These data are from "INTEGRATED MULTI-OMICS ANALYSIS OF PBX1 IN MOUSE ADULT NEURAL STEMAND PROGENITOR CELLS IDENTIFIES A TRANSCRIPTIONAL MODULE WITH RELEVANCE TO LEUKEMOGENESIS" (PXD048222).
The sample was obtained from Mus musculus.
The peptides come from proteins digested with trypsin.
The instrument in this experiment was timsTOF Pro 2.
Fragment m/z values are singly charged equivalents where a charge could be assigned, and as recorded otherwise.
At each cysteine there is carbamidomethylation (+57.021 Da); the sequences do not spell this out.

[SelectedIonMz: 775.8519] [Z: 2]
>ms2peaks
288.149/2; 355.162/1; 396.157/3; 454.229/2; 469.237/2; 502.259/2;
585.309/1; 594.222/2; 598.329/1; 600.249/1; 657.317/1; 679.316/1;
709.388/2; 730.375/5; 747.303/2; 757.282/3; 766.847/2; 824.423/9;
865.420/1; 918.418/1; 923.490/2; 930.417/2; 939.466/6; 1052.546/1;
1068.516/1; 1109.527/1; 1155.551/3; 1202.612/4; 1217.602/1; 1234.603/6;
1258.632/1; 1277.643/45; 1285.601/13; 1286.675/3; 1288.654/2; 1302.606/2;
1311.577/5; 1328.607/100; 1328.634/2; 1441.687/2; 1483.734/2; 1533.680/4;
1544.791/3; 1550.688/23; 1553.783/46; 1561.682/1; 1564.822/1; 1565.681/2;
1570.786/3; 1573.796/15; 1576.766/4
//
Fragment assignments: 939.47 -> y7; 1068.52 -> y8; 1155.55 -> y9; 1302.61 -> y10; 396.16 -> b3; 594.22 -> b5-H2O; 757.28 -> b6-H2O; 766.85 -> parent-H2O^2+; 1550.69 -> parent
Top candidate: M[+15.9949]TFSEYPYNNLR
Match probability: 90%
Modifications: oxidation on M1; Chemical formula: C69H99N17O22S; Monoisotopic mass: 1549.6871 Da; Mass error: +1.4 ppm; Bonds covered: 4 of 11; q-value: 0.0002; Source protein: Cyclin-dependent kinase 11B (Cdk11b, P24788); Protein positions: 663-674; Protein's organism: Mus musculus; Precursor neutral mass: 1549.689 Da; Residues the ladder does not order: M1-T2, Y6-R12